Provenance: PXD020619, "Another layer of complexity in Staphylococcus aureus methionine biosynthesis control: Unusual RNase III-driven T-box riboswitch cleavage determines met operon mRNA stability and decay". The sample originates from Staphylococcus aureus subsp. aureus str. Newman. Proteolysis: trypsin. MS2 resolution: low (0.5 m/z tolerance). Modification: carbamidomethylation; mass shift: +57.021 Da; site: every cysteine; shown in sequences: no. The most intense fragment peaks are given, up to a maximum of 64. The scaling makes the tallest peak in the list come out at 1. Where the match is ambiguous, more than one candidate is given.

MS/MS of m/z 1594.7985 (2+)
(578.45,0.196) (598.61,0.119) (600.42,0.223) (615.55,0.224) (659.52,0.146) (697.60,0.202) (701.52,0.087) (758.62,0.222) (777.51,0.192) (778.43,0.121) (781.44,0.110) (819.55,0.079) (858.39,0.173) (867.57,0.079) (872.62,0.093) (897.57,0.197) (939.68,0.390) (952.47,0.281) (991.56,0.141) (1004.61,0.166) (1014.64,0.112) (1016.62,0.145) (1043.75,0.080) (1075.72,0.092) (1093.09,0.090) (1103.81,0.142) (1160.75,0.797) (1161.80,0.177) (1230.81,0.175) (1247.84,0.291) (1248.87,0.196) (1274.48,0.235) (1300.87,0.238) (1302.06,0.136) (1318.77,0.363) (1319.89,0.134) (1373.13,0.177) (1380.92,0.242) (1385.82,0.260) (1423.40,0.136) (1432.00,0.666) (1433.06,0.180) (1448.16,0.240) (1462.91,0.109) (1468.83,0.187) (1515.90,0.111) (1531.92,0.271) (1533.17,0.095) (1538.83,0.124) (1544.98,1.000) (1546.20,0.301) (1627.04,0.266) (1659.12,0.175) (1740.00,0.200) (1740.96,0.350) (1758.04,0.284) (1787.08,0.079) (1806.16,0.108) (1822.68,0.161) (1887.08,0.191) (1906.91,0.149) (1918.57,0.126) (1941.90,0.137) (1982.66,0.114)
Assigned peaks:
701.52 → y7
781.44 → b8-H2O
1016.62 → y10
1103.81 → y11
1160.75 → y12
1161.80 → y12 iso1
1247.84 → y13
1248.87 → y13 iso1
1300.87 → y14-H2O
1302.06 → y14-H2O iso1
1318.77 → y14
1319.89 → y14 iso1
1432.00 → y15
1433.06 → y15 iso1
1531.92 → b14
1544.98 → y16
1627.04 → b15-H2O
1740.00 → b16-H2O
1758.04 → b16
1787.08 → y18-H2O
Peptide: GAYTVYGSEETPEFLLLASGSEVSLAVEAAK 90%
Chemical formula: C143H222N32O50; Theoretical neutral mass: 3187.5813 Da; Precursor mass error: +0.4 ppm; Protein: Transketolase (tkt, P66962); Protein's organism: Staphylococcus aureus; Observed mass: 3187.582 Da; Order not shown by the fragments: G1-F14, E22-S24, L25-K31